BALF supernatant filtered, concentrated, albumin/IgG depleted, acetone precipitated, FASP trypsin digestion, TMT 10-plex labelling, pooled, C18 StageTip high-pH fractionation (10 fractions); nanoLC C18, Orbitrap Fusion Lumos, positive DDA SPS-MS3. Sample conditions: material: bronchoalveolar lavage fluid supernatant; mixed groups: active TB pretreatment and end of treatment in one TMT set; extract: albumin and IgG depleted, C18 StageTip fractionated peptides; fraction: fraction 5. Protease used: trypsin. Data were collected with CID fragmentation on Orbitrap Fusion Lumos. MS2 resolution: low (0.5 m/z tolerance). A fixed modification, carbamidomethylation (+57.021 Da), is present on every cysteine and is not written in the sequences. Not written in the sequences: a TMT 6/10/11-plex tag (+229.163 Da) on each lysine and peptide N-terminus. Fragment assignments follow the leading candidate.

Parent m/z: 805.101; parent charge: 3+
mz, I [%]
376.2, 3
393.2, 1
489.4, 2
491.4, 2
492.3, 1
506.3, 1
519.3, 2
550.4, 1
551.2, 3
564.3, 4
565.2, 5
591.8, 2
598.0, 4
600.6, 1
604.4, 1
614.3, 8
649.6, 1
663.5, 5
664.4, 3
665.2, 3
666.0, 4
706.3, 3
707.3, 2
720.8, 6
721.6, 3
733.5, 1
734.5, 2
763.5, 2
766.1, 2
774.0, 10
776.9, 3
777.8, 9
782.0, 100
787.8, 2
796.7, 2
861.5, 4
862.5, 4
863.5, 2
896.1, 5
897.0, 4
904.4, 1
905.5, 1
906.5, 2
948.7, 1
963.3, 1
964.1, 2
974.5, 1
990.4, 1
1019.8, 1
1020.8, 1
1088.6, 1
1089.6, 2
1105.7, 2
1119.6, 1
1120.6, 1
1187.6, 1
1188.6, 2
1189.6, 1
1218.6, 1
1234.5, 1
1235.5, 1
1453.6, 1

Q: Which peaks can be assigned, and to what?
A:
376.2,y1+
489.4,y2+
564.3,b9++
614.3,b10++
663.5,b11++
776.9,b13++
861.5,y6+

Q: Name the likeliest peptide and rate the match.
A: NSASAIGCHVVNIGAEDLK, probability 99%

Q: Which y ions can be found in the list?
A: y1, y2 and y6.

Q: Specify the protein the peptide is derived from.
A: Plastin-2 (LCP1, P13796), residues 199 to 217.

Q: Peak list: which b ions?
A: b9, b10, b11 and b13.

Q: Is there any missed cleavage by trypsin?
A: It has none.